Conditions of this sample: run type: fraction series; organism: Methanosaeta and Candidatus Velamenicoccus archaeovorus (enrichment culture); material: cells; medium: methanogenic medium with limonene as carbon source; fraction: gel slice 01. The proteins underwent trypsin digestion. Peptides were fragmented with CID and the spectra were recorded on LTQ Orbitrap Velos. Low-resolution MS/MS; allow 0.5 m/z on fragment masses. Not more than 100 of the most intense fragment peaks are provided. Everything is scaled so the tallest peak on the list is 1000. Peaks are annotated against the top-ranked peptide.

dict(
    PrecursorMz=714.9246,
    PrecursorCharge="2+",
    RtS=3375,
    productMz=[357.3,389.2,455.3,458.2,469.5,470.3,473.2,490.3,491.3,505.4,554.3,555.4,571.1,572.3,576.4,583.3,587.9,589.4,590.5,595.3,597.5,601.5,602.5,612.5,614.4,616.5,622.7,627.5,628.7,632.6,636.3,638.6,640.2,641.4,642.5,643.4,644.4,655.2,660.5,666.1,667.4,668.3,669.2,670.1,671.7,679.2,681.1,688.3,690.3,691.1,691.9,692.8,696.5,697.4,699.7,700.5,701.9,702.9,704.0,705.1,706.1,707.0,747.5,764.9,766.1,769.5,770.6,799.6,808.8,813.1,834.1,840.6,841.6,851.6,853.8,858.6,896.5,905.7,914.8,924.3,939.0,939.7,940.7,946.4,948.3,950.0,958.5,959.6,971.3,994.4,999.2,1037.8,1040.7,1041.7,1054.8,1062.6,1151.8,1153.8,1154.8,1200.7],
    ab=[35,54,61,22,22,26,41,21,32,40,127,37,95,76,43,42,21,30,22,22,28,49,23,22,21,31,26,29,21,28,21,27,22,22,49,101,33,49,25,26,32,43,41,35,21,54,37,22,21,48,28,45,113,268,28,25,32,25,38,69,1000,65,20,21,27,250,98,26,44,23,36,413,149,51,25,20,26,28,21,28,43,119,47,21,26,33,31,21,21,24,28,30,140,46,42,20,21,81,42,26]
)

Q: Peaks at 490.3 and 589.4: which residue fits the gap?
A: The gap is 99.1, which matches valine (V), residue mass 99.1.

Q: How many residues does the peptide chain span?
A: It contains 13 residues.

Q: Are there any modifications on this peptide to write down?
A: Nope.

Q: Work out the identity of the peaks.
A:
y3	357.3
b3	389.2
y4	470.3
b4-NH3	473.2
b4	490.3
y5-NH3	554.3
y5-NH3 M+1	555.4
b5	589.4
b6-NH3	643.4
b6-NH3 M+1	644.4
b6	660.5
precursor-H2O++	706.1
y7	769.5
y7 M+1	770.6
y8	840.6
y8 M+1	841.6
b8	858.6
y9	939.7
y9 M+1	940.7
y10	1040.7
y10 M+1	1041.7
b11-H2O	1151.8
y11	1153.8
y11 M+1	1154.8

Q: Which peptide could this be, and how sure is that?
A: QFLTVAPTTLPIK - 99%